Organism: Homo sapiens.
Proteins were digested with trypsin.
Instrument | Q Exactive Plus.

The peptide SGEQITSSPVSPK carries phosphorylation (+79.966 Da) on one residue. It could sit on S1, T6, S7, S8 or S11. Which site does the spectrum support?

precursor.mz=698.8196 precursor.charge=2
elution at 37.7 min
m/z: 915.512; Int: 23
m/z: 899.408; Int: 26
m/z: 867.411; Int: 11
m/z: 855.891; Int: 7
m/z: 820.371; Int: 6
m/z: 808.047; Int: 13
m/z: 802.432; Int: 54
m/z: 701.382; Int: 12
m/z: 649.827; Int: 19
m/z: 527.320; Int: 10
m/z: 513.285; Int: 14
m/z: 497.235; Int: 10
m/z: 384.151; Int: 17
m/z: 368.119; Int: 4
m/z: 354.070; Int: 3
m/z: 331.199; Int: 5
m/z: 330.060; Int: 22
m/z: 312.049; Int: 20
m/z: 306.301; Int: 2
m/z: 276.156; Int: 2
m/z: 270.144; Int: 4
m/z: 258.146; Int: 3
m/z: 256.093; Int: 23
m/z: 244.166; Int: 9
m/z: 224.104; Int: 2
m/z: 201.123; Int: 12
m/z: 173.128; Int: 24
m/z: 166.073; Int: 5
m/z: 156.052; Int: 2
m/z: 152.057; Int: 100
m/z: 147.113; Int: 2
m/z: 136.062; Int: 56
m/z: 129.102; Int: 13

Localization to S1 is in line with b3 at 354.070, y8 at 802.432 and y9 at 915.512; localization to T6 is not. Ion evidence (y7 at 701.382, y8 at 802.432 and y9 at 915.512) fits S1, not S7. The signal assigned to y7 at 701.382, y8 at 802.432 and y9 at 915.512 is compatible with S1 and not with S8. The modified residue is S1: S[+79.9663]GEQITSSPVSPK.

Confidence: near certain
Identified fragments: 147.113 y1, 244.166 y2, 331.199 y3, 527.320 y5, 701.382 y7, 802.432 y8, 915.512 y9, 354.070 b3, 129.102 y1-H2O, 513.285 y10-H2O^2+, 256.093 b3-H3PO4, 384.151 b4-H3PO4, 497.235 b5-H3PO4, 649.827 prec-H3PO4^2+